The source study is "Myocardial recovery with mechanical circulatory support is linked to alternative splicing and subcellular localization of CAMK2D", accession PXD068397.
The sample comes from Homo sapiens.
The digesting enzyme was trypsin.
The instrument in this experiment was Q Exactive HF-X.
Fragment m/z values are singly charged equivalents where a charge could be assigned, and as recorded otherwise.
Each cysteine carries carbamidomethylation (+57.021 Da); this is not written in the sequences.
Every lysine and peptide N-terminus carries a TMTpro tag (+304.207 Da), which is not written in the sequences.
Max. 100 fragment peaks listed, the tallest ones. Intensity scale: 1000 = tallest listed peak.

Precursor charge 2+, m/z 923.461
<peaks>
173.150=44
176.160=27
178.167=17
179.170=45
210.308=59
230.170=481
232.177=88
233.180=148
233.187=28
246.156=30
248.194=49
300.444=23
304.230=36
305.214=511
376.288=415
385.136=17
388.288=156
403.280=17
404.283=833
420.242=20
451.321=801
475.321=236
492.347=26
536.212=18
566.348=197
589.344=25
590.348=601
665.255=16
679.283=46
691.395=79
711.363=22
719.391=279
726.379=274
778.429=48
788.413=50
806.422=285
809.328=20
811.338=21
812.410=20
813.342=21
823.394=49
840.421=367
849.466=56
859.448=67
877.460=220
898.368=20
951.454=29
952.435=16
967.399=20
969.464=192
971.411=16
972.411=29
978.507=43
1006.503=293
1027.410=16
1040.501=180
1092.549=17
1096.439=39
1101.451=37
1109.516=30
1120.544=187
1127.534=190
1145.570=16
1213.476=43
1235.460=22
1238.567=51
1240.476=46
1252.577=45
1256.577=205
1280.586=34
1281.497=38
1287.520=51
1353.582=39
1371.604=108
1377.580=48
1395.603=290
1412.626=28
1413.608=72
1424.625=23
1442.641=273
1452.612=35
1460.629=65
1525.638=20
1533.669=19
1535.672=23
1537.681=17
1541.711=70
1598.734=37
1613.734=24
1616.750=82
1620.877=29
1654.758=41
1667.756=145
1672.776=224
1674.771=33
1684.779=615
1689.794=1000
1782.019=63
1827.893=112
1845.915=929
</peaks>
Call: VADESAENCDK
Match confidence: 0.99
Mods: only the fixed ones; Calculated mass: 1844.9071 Da; Cleavages seen: 10 of 10; Taxon: Homo sapiens; Order taken from the database: none
Annotated peaks: cleaved tag at 305.214, a1 at 376.288, b1 at 404.283, y1 at 451.321, b2 at 475.321, y2 at 566.348, b3 at 590.348, a4 at 691.395, b4 at 719.391, y3 at 726.379, a5 at 778.429, b5-H2O at 788.413, b5 at 806.422, y4-NH3 at 823.394, y4 at 840.421, a6 at 849.466, b6-H2O at 859.448, b6 at 877.460, y5-H2O at 951.454, y5-NH3 at 952.435, y5 at 969.464, a7 at 978.507, b7 at 1006.503, y6 at 1040.501, a8 at 1092.549, y7-H2O at 1109.516, b8 at 1120.544, y7 at 1127.534, y8-H2O at 1238.567, a9 at 1252.577, y8 at 1256.577, b9 at 1280.586, y9-H2O at 1353.582, y9 at 1371.604, b10 at 1395.603, y10-H2O at 1424.625, y10 at 1442.641, parent at 1845.915